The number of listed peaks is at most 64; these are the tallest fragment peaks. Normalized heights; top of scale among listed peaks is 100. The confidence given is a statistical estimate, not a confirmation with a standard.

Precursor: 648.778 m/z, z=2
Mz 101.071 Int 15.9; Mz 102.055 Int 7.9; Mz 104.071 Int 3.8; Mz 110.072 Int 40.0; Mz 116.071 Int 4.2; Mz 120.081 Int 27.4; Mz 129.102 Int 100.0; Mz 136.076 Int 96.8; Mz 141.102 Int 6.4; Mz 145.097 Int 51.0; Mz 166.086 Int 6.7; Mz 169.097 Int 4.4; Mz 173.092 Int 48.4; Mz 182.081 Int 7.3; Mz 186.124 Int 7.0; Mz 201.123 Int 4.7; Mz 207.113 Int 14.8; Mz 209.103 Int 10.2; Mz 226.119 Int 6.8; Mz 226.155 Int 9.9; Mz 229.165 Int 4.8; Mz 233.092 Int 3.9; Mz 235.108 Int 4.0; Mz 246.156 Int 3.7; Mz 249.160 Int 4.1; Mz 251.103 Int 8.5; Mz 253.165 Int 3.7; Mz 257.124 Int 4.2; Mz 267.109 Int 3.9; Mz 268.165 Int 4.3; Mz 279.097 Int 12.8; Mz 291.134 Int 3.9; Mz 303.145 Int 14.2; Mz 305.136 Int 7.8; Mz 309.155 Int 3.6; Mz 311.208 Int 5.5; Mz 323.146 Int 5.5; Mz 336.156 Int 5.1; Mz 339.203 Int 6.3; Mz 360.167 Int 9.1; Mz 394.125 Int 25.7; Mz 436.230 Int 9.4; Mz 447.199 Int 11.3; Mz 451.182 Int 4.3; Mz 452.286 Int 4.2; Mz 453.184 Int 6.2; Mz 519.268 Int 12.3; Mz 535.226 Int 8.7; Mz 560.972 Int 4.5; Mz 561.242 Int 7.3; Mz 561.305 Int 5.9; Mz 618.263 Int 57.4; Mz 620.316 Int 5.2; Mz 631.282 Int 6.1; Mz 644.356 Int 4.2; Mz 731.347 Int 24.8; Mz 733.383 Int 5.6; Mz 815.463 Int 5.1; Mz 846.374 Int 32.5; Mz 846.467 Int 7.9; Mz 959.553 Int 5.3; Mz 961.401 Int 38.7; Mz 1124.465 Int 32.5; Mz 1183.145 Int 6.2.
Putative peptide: TAYDDLGNSGHF (confident, 99%)
Elemental formula: C56H77N15O21 | Monoisotopic mass: 1295.5418 Da | Intensity explained: 62% | Bond coverage: 10 of 11 | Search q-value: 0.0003 | Protein: Dipeptidyl peptidase 1 (CTSC, P53634) | Position in protein: 73-84 | Species: Homo sapiens
Identified fragments:
H immonium 110.072
F immonium 120.081
Y immonium 136.076
a2 145.097
y1 166.086
b2 173.092
int(AY-CO) 207.113
int(AY) 235.108
int(YD-CO) 251.103
int(YD) 279.097
y2 303.145
b3 336.156
y3 360.167
int(YDD) 394.125
y4 447.199
b4 451.182
y5 561.242
y6 618.263
y7 731.347
y8 846.374
y9 961.401
y10 1124.465

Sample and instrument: The study's record names Homo sapiens and Human immunodeficiency virus 1. Sample details: strain: CD4.221-C*12:02; material: B lymphoblastoid cells; treatment: HIV-1 NL4-3 PolV472A infection; genotype: virus Pol V472A mutant; time: 3 days post infection; extract: HLA class I peptides (W6/32 immunoprecipitation); fraction: even fraction pool. There was no protease digestion in this experiment. The data come from Q Exactive HF.